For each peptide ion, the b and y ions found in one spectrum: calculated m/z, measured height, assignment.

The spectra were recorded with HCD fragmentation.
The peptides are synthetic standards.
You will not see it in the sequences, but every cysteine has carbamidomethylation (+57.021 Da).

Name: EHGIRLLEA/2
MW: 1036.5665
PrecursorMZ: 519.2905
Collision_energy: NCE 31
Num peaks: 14
219.098 5 y2
267.109 31 b2
324.130 5 b3
353.703 2 b6(2+)
410.245 6 b7(2+)
454.769 39 y8(2+)
474.767 10 b8(2+)
593.315 2 b5
601.367 9 y5
706.399 3 b6
714.451 10 y6
771.472 100 y7
819.484 8 b7
948.526 3 b8

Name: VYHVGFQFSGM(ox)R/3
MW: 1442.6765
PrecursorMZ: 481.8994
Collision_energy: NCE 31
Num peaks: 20
175.119 23 y1
233.608 12 y4(2+)
263.139 2 b2
307.142 7 y5(2+)
322.154 7 y2
352.182 5 b6(2+)
379.176 44 y3
400.198 55 b3
416.211 12 b7(2+)
466.208 100 y4
499.266 17 b4
556.288 28 b5
591.280 4 y10(2+)
613.276 64 y5
672.811 3 y11(2+)
703.356 46 b6
741.335 4 y6
831.415 34 b7
945.425 2 y8
978.483 3 b8

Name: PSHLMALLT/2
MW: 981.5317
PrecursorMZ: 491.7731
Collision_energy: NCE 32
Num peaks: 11
120.066 49 y1
233.150 19 y2
283.641 6 b5(2+)
319.160 17 b6(2+)
322.151 13 b3
375.702 5 b7(2+)
435.235 21 b4
566.276 23 b5
637.313 100 b6
750.397 82 b7
863.481 8 b8

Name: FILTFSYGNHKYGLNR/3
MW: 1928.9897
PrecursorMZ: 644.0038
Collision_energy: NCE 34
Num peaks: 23
175.119 42 y1
261.160 99 b2
289.162 16 y2
374.244 6 b3
402.246 5 y3
444.246 14 y7(2+)
459.267 44 y4
501.267 7 y8(2+)
529.778 22 y9(2+)
611.310 31 y10(2+)
622.331 100 y5
654.826 82 y11(2+)
728.360 67 y12(2+)
750.426 54 y6
778.884 81 y13(2+)
835.426 91 y14(2+)
887.485 35 y7
891.968 6 y15(2+)
1001.528 16 y8
1058.549 46 y9
1221.612 18 y10
1308.644 23 y11
1455.713 7 y12

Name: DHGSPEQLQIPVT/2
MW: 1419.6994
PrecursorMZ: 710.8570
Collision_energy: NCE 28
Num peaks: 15
219.134 3 y2
253.093 2 b2
316.187 100 y3
376.154 5 b7(2+)
397.147 4 b4
429.271 9 y4
432.696 12 b8(2+)
496.725 12 b9(2+)
553.267 9 b10(2+)
601.794 4 b11(2+)
623.242 4 b6
751.301 12 b7
864.385 10 b8
992.443 37 b9
1105.527 72 b10